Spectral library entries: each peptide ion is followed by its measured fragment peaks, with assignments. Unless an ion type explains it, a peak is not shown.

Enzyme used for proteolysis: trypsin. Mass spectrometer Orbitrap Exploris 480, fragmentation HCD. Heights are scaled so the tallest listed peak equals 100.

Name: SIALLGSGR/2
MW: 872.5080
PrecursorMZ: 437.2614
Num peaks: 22
157.134 12 int(IA-28)
173.128 100 a2
175.119 4 y1
185.128 10 int(IA)
199.180 1 int(LL-28)
201.123 43 b2
227.174 1 int(LL)
254.151 2 b3-18
272.160 39 b3
298.212 2 int(IAL)
319.172 3 y3
357.250 4 a4
359.167 2 y4-17
367.233 2 b4-18
376.193 46 y4
385.245 8 b4
472.253 1 y5-17
480.320 1 b5-18
489.277 49 y5
602.361 26 y6
656.374 1 y7-17
673.398 86 y7
Estimated probability: 0.99